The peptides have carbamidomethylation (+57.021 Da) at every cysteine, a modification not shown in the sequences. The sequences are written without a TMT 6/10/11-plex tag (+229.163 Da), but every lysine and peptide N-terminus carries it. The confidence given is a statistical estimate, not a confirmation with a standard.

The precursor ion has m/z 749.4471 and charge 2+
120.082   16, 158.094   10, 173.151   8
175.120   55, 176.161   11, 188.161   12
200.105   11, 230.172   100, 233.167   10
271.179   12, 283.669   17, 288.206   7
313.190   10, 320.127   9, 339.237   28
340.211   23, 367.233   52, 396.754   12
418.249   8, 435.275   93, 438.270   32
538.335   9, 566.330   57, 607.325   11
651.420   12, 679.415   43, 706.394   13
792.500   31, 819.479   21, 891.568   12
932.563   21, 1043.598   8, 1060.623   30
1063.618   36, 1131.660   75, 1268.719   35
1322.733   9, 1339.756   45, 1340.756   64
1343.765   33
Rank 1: HAQILVGDFLR (confidence 99%)
PTMs: only the fixed ones
Matched intensity: 76%
Cleavages seen: 9 of 10
Species: Desulfitobacterium hafniense
Neutral mass: 1496.880 Da
Residues the ladder does not order: G7-D8
Fragment matches:
120.082   16 (immonium F), 158.094   10 (y1-NH3), 173.151   8 (?)
175.120   55 (y1), 176.161   11 (?), 188.161   12 (?)
200.105   11 (int AQ), 230.172   100 (whole tag), 233.167   10 (?)
271.179   12 (y2-NH3), 283.669   17 (?), 288.206   7 (y2)
313.190   10 (int AQI), 320.127   9 (int GDF), 339.237   28 (a1)
340.211   23 (?), 367.233   52 (b1), 396.754   12 (b5++)
418.249   8 (y3-NH3), 435.275   93 (y3), 438.270   32 (b2)
538.335   9 (a3), 566.330   57 (b3), 607.325   11 (y5)
651.420   12 (a4), 679.415   43 (b4), 706.394   13 (y6)
792.500   31 (b5), 819.479   21 (y7), 891.568   12 (b6)
932.563   21 (y8), 1043.598   8 (y9-NH3), 1060.623   30 (y9)
1063.618   36 (b8), 1131.660   75 (y10), 1268.719   35 (?)
1322.733   9 (?), 1339.756   45 (?), 1340.756   64 (?)
1343.765   33 (?)

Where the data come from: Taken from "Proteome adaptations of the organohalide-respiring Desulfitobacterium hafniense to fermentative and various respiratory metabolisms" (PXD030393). The origin of the sample is Desulfitobacterium hafniense DCB-2. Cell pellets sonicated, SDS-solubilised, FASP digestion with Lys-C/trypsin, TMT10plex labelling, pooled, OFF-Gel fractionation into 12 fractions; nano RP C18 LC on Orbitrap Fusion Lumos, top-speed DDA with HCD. Conditions of this sample: strain: DCB-2; material: cells; extract: OFF-Gel peptide fraction; fraction: 09. Digestion of the proteins employed trypsin. Note that the data were acquired on Orbitrap Fusion Lumos with HCD fragmentation.